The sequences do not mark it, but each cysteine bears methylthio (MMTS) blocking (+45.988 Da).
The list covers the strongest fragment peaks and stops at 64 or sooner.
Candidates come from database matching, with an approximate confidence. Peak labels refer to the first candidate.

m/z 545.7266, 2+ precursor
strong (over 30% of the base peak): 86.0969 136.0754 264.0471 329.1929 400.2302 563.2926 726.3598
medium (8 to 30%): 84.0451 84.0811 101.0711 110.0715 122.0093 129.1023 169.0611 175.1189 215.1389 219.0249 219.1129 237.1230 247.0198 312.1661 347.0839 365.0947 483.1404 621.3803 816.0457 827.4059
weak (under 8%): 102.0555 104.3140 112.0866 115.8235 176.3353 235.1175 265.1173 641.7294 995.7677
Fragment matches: y1 (175.1189), y3 (329.1929), y4 (400.2302), y5 (563.2926), y6 (726.3598), y7 (827.4059), b2 (264.0471), b3 (365.0947), y3-NH3 (312.1661), b2-NH3 (247.0198), b3-H2O (347.0839), a1 (122.0093), internal-TY-CO (237.1230), internal-TY (265.1173), imm R-NH3 (112.0866), imm Y (136.0754)
Suggested sequence: CNTYYAPGR - near certain, 99%
Modified residues: only the fixed ones
Precursor mass error: +1.3 ppm
Cleavages seen: 6 of 8
From protein: Basement membrane-specific heparan sulfate proteoglycan core protein (LOC103509453, A0A3Q0ITJ2)
Protein positions: 2158-2166
Protein's organism: Diaphorina citri
Measured neutral mass: 1089.439 Da
Residues whose order the peaks leave open: C1-N2, P7-G8

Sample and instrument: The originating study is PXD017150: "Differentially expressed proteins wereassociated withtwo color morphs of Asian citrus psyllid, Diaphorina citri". Sample origin: Diaphorina citri. Enzyme: trypsin. Mass spectrometer used: Q Exactive.